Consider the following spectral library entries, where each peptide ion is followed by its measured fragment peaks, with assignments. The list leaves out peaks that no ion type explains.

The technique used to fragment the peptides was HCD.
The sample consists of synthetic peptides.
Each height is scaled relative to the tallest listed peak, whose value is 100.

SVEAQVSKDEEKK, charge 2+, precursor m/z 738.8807
129.103 24 y1-H2O
147.113 23 y1
159.112 19 a2
187.108 26 b2
275.208 46 y2
316.149 21 b3
329.145 9 EAQ internal
386.238 7 y3-H2O
387.187 22 b4
404.250 20 y3
497.235 8 b5-H2O
515.246 16 b5
533.293 22 y4
537.276 6 y9-NH3++
545.793 9 y9++
581.309 34 y10++
596.303 11 b6-H2O
614.313 15 b6
645.831 77 y11++
648.321 19 y5
665.827 11 b12++
666.329 13 b12++ isotope
729.877 100 precursor-H2O++
776.414 11 y6
829.440 7 b8
863.448 50 y7
944.465 27 b9
962.514 34 y8
1073.519 16 b10
1090.576 22 y9
1161.605 13 y10
1202.554 56 b11
1290.652 11 y11
1330.651 31 b12
Confidence in the match: confident

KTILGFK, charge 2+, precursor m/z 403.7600
120.080 6 Imm-F
129.102 41 y1-H2O
130.085 4 y1-NH3
143.117 4 LG-CO internal
147.113 11 y1
171.112 5 LG internal
199.180 17 IL-CO internal
227.175 12 IL internal
294.182 3 y2
351.201 5 y3
394.758 29 precursor-H2O++
395.249 100 precursor-NH3++
446.275 2 y4-H2O
464.286 7 y4
577.373 15 y5
660.403 8 b6
678.420 43 y6
Confidence in the match: confident